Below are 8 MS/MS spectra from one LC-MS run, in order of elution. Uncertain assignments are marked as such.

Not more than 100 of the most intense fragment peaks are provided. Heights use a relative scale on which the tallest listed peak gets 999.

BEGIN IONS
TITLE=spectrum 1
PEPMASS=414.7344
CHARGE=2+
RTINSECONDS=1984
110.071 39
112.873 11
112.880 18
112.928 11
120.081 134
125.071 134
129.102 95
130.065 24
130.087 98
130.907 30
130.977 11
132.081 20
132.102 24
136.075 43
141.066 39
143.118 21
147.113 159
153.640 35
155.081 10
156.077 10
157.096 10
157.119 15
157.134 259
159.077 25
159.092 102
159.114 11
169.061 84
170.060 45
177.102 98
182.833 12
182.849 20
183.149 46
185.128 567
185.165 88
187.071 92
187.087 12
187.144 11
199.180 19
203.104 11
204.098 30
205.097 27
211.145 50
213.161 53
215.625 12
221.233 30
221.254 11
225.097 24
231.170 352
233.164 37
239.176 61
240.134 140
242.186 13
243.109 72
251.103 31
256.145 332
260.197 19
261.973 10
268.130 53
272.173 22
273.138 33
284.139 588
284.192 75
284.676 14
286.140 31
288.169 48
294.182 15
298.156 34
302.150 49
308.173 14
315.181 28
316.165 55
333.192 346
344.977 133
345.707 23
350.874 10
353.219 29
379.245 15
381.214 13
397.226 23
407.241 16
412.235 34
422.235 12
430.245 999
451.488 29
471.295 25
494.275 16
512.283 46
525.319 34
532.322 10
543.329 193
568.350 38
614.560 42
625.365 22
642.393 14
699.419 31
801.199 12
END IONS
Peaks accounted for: {"y1 +K": 147.113, "y2 +W": 333.192, "y3 +P": 430.245, "y4 +L": 543.329, "y5 +V": 642.393, "y6 +G": 699.419, "b2 +EG": 187.071, "b3 +V": 286.140, "y1-H2O": 129.102, "y1-NH3": 130.087, "y2-H2O": 315.181, "y2-NH3": 316.165, "y3-H2O": 412.235, "y4-H2O": 525.319, "y5-NH3": 625.365, "b2-H2O": 169.061, "b3-H2O": 268.130, "b4-H2O": 381.214, "a2": 159.077, "int(LPW)": 397.226, "W immonium": 159.092}
ID: EGVLPWK
Conf.: firm, 99%
Elemental formula: C40H61N9O10
Intensity explained: 36%
Bond coverage: 6 of 6

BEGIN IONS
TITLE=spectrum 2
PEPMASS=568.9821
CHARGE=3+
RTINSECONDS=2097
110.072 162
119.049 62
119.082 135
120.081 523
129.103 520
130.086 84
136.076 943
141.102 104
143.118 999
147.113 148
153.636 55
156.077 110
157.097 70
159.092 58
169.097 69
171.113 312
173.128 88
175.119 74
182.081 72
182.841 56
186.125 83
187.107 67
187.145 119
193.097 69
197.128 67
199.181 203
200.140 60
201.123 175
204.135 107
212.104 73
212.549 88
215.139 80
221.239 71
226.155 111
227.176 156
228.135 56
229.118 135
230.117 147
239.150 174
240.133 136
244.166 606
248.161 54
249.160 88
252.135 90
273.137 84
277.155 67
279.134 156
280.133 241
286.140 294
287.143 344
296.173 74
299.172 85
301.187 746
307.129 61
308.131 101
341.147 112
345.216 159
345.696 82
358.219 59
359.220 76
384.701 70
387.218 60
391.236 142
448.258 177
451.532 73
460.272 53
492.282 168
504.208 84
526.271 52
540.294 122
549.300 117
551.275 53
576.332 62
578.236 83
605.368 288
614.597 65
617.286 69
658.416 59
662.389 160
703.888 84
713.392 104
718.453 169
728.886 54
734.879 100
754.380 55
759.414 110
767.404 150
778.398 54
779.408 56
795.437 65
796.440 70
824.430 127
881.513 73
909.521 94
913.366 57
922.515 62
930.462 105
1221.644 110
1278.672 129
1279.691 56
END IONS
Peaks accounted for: {"y1 +K": 147.113, "y2 +P": 244.166, "y3 +F": 391.236, "y4 +T": 492.282, "y5 +I": 605.368, "y6 +I": 718.453, "y7 +Y": 881.513, "y10 +PNE[Carbamidomethyl]": 1278.672, "y11^2 +K": 703.888, "b2 +AV": 171.113, "b3 +Q": 299.172, "b7": 824.430, "y1-H2O": 129.103, "y1-NH3": 130.086, "y2-H2O": 226.155, "a2": 143.118, "F immonium": 120.081, "Y immonium": 136.076}
ID: AVQKPNE[Carbamidomethyl]YIITFPK
Conf.: tentative, 60%
Lower-ranked matches: AVQK[Carbamidomethyl]PNEYIITFPK (speculative, 10%)
The site of the modification is ambiguous.

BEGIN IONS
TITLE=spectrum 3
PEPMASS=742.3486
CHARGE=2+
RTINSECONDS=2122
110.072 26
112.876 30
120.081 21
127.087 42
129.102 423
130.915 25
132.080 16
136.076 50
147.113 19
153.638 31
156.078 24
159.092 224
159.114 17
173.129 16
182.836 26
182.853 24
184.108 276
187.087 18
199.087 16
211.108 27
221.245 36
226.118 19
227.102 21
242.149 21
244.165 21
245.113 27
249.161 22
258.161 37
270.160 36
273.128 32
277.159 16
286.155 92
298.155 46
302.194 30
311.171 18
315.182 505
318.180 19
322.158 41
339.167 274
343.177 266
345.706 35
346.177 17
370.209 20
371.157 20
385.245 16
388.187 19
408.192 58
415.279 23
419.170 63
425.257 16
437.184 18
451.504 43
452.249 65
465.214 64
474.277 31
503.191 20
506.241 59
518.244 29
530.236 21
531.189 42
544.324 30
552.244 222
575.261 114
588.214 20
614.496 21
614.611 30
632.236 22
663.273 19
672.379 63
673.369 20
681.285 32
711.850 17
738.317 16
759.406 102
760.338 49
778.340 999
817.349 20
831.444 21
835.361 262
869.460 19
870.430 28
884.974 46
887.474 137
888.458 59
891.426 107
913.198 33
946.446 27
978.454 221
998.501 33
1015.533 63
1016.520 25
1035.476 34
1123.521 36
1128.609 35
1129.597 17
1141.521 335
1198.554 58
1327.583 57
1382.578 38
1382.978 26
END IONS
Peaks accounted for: -
ID: no peptide assigned

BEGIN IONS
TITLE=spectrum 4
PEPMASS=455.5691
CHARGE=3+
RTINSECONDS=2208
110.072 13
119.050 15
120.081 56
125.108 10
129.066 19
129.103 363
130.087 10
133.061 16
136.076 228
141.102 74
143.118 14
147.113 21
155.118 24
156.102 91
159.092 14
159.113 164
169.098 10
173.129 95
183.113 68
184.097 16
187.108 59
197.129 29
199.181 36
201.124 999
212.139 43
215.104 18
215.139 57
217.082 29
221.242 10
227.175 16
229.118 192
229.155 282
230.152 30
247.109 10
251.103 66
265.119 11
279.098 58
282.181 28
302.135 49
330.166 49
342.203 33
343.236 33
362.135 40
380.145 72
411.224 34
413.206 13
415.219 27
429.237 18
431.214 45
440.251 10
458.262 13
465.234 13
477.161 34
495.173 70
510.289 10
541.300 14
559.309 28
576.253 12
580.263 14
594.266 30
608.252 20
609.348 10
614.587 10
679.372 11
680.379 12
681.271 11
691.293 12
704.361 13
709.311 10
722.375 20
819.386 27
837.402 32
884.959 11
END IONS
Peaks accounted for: {"y1 +K": 147.113, "b2 +II": 227.175, "b3 +D": 342.203, "b4 +S": 429.237, "y1-H2O": 129.103, "y1-NH3": 130.087, "b4-H2O": 411.224, "a2": 199.181}
ID: IIDSSSDLD[Carbamidomethyl]KSK
Conf.: speculative, 10%
Lower-ranked matches: IIDSSSD[Carbamidomethyl]LDKSK (speculative, 10%); IIDSSSDLDK[Carbamidomethyl]SK (speculative, 5%)
The site of the modification is ambiguous.

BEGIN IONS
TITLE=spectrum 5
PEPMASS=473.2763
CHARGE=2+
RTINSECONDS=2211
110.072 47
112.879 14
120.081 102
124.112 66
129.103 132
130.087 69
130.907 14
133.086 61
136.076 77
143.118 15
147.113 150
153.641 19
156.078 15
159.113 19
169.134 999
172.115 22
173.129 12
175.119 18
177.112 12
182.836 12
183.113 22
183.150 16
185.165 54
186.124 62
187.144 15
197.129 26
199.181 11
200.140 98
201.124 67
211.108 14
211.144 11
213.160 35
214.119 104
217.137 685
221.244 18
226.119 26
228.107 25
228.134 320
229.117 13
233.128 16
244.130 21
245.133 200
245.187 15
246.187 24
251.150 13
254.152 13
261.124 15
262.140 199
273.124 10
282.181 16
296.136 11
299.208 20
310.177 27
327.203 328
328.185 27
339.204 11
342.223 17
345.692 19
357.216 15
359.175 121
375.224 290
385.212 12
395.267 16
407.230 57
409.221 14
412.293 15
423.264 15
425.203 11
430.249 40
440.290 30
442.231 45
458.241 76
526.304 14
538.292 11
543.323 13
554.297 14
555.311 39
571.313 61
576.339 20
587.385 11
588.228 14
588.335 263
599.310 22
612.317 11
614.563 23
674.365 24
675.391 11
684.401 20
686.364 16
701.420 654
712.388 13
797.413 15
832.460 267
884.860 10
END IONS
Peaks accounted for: {"y1 +K": 147.113, "y2 +D": 262.140, "y3 +L": 375.224, "y5 +NV": 588.335, "y6 +I": 701.420, "y7 +M": 832.460, "b2 +LM": 245.133, "y1-H2O": 129.103, "y1-NH3": 130.087, "y2-H2O": 244.130, "y3-H2O": 357.216, "y5-NH3": 571.313, "b5-NH3": 554.297, "a2": 217.137, "int(VL-CO)": 185.165, "int(NV-CO)": 186.124, "int(IN-CO)": 200.140, "int(LD-CO)": 201.124, "int(VL)": 213.160, "int(NV)": 214.119, "int(IN)": 228.134, "int(LD)": 229.117, "int(INV)": 327.203, "int(VLD)": 328.185, "int(MIN)": 359.175, "int(INVL)": 440.290, "int(NVLD)": 442.231, "int(MINV)": 458.241}
ID: LMINVLDK
Conf.: firm, 99%
Elemental formula: C42H76N10O12S
Intensity explained: 65%
Bond coverage: 6 of 7

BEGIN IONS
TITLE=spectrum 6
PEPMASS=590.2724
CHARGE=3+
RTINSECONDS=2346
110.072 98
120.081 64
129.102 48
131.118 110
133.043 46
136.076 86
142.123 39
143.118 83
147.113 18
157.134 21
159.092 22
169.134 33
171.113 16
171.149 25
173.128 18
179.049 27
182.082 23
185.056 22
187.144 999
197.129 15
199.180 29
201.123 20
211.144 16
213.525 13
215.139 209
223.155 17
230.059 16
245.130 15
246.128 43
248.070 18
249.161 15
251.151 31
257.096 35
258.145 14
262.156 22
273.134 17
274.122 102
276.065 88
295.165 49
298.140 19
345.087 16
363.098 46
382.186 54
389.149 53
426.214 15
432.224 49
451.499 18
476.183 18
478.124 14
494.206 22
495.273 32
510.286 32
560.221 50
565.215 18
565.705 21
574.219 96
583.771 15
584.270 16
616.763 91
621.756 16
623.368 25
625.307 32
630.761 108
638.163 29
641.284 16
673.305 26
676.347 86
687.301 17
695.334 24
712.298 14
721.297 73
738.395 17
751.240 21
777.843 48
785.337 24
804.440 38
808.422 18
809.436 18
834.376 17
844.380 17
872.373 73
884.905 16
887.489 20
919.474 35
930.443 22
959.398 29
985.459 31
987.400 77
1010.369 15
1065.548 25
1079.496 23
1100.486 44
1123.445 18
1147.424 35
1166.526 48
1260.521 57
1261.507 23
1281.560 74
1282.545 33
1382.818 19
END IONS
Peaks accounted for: {"y1 +Y": 182.082, "y2 +I": 295.165, "y3 +H": 432.224, "y5 +PF": 676.347, "y6 +K": 804.440, "y7 +D": 919.474, "y8 +C[Carbamidomethyl]": 1079.496, "y9 +S": 1166.526, "y9^2": 583.771, "y10 +D": 1281.560, "y10^2": 641.284, "y11^2 +C[Carbamidomethyl]": 721.297, "y12^2 +L": 777.843, "y13^2 +I": 834.376, "b2 +TI": 215.139, "y11-H2O^2": 712.298, "b2-H2O": 197.129, "a2": 187.144, "prec-H2O^3": 584.270, "prec^2": 884.905, "int(HI-CO)": 223.155, "int(SC[Carbamidomethyl]-H2O)": 230.059, "int(PF)": 245.130, "int(LC[Carbamidomethyl]-CO)": 246.128, "int(SC[Carbamidomethyl])": 248.070, "int(HI)": 251.151, "int(LC[Carbamidomethyl])": 274.122, "int(C[Carbamidomethyl]D)": 276.065, "int(C[Carbamidomethyl]DS-H2O)": 345.087, "int(C[Carbamidomethyl]DS)": 363.098, "int(PFH)": 382.186, "int(LC[Carbamidomethyl]D)": 389.149, "int(LC[Carbamidomethyl]DS)": 476.183, "int(DSC[Carbamidomethyl]D)": 478.124, "int(PFHI)": 495.273, "int(KPFH)": 510.286, "H immonium": 110.072, "F immonium": 120.081, "C(cam) immonium": 133.043, "Y immonium": 136.076}
ID: TILC[Carbamidomethyl]DSC[Carbamidomethyl]DKPFHIY
Conf.: firm, 99%
Elemental formula: C78H117N19O24S2
Intensity explained: 59%
Bond coverage: 12 of 13

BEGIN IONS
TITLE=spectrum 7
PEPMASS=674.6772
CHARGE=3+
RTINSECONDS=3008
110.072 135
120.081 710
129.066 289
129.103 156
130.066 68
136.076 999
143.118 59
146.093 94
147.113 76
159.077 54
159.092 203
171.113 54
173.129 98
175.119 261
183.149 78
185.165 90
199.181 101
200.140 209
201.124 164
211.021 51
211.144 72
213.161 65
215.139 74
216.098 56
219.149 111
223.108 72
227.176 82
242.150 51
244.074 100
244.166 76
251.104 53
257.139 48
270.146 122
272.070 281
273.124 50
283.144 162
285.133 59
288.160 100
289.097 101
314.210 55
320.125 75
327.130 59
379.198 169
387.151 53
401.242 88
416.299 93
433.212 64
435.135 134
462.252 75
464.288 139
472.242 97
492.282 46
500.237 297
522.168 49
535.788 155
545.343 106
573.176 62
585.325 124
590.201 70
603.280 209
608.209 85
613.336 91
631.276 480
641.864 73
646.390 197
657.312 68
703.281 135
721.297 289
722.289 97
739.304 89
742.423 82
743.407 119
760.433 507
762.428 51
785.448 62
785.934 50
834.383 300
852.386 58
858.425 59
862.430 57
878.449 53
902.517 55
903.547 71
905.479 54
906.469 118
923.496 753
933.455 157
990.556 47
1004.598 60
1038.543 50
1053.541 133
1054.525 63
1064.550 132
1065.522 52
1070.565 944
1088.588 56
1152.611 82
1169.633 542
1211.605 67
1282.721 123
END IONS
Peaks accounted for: {"y1 +R": 175.119, "y3 +LK": 416.299, "y4 +E": 545.343, "y5 +T": 646.390, "y6 +N": 760.433, "y7 +Y": 923.496, "y7^2": 462.252, "y8 +F": 1070.565, "y8^2": 535.788, "y9 +V": 1169.633, "y9^2": 585.325, "y10 +I": 1282.721, "y10^2": 641.864, "b2 +QC[Carbamidomethyl]": 289.097, "b6": 739.304, "b7 +I": 852.386, "y3-NH3^2": 200.140, "y6-H2O": 742.423, "y6-NH3": 743.407, "y7-H2O": 905.479, "y7-NH3": 906.469, "y8-NH3": 1053.541, "y9-NH3": 1152.611, "b2-NH3": 272.070, "b3-NH3": 435.135, "b4-NH3": 522.168, "b5-H2O": 608.209, "b6-H2O": 721.297, "b6-NH3": 722.289, "b7-H2O": 834.383, "b8-H2O": 933.455, "int(SL-CO)": 173.129, "int(IV-CO)": 185.165, "int(LI-CO)": 199.181, "int(SL)": 201.124, "int(IV)": 213.161, "int(NT)": 216.098, "int(YS-CO)": 223.108, "int(LI)": 227.176, "int(YS)": 251.104, "int(SLI)": 314.210, "int(SSLI)": 401.242, "F immonium": 120.081, "Y immonium": 136.076}
ID: QC[Carbamidomethyl]YSSLIVFYNTELKR picked at isotope +1
Conf.: firm, 99%
Elemental formula: C91H141N23O27S
Intensity explained: 62%
Bond coverage: 10 of 15

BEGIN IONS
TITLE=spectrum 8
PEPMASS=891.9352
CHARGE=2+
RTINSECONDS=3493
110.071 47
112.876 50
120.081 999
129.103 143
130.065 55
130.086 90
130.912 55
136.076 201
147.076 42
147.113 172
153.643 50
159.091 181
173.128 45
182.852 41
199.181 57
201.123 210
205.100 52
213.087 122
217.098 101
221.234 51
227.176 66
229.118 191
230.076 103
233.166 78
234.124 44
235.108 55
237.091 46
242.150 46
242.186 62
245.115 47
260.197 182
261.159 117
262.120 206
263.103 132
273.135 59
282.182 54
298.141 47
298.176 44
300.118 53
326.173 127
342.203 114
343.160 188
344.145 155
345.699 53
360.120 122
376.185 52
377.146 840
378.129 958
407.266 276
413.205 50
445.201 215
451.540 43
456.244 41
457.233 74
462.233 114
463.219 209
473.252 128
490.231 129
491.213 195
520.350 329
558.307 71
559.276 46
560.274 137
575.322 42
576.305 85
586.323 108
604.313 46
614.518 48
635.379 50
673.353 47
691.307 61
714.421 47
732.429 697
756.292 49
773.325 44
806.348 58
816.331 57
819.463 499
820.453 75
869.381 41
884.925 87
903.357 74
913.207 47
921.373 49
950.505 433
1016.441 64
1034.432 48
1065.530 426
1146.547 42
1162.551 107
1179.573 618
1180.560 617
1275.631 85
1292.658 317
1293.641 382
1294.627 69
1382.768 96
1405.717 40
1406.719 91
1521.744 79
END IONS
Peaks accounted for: {"y1 +K": 147.113, "y2 +I": 260.197, "y3 +F": 407.266, "y4 +L": 520.350, "y5 +D": 635.379, "y6 +P": 732.429, "y7 +S": 819.463, "y8 +M": 950.505, "y9 +D": 1065.530, "y10 +N[Deamidated]": 1180.560, "y11 +L": 1293.641, "y12 +L": 1406.719, "y13 +D": 1521.744, "b2 +FN": 262.120, "b3 +D": 377.146, "b4 +L": 490.231, "y1-H2O": 129.103, "y1-NH3": 130.086, "y2-H2O": 242.186, "y6-H2O": 714.421, "y10-H2O": 1162.551, "y11-H2O": 1275.631, "b3-NH3": 360.120, "a2": 234.124, "a4": 462.233, "int(LL-CO)": 199.181, "int(DL-CO)": 201.123, "int(PD)": 213.087, "int(LL)": 227.176, "int(DL)": 229.118, "int(ND)": 230.076, "int(LF-CO)": 233.166, "int(LF)": 261.159, "int(SPD)": 300.118, "int(PDL)": 326.173, "int(DLL)": 342.203, "int(NDL)": 343.160, "int(LN[Deamidated]D)": 344.145, "int(DLF)": 376.185, "int(SPDL)": 413.205, "int(NDLL)": 456.244, "int(DLLN[Deamidated])": 457.233, "int(PDLFI)": 586.323, "F immonium": 120.081}
ID: FNDLLN[Deamidated]DMSPDLFIK
Conf.: tentative, 60%
Lower-ranked matches: FN[Deamidated]DLLNDMSPDLFIK (speculative, 35%)
The site of the modification is ambiguous.

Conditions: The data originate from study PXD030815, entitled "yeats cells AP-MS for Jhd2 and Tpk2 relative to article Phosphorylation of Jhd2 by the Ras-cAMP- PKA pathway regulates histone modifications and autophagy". Source organism: Saccharomyces cerevisiae. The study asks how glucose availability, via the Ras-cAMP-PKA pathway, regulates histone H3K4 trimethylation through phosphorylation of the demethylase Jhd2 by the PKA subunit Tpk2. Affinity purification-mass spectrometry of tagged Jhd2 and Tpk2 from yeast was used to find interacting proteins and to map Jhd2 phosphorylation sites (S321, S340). Experimental condition: material: affinity-purified protein complexes from cell lysate; medium: YPD rich medium; time: grown to OD600 1.0; extract: anti-FLAG or IgG bead affinity purification, on-bead trypsin digest. Digestion was done with trypsin. How were the spectra acquired? On Q Exactive HF, using HCD.